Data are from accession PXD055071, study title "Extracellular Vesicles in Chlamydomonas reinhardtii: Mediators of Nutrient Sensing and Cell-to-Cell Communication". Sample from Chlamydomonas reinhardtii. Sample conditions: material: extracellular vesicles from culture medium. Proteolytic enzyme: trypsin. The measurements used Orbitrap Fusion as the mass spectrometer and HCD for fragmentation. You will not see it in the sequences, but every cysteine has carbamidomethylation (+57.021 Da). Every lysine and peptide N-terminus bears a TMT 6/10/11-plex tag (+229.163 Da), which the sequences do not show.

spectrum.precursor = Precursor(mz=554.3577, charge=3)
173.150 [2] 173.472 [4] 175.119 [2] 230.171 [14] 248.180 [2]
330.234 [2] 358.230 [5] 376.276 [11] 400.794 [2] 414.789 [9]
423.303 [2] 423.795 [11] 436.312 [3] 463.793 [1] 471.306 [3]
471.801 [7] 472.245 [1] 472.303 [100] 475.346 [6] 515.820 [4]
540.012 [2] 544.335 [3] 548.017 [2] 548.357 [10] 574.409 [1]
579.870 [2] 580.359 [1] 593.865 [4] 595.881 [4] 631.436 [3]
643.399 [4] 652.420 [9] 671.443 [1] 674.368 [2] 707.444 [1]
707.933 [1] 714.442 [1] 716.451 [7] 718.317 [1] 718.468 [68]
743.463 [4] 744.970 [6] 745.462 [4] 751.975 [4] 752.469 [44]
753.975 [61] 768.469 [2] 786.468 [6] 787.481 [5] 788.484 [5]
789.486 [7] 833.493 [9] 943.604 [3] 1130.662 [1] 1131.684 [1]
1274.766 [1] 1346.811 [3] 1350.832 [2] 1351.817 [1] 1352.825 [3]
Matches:
1) QLKN[+0.9840]SGVVK (confidence 99%)
Theoretical neutral mass: 1660.0492 Da
Precursor mass error: +1.3 ppm
Explained intensity: 55%
Backbone bonds with an ion: 8 of 8
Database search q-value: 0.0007
Protein match: Flagellar associated protein (CHLRE_12g544450v5, A0A2K3D6N5)
Organism: Chlamydomonas reinhardtii
Precursor neutral mass: 1660.051 Da
Annotated peaks: tag ion at 230.17; a1 at 330.23; b1 at 358.23; y1 at 376.28; b3^2+ at 414.79; b4-NH3^2+ at 463.79; b4^2+ at 472.30; y2 at 475.35; b5^2+ at 515.82; b6^2+ at 544.34; parent-H2O^3+ at 548.36; y3 at 574.41; b7^2+ at 593.87; y7^2+ at 595.88; y4 at 631.44; b8^2+ at 643.40; y8^2+ at 652.42; y5 at 718.47; y6 at 833.49; b4 at 943.60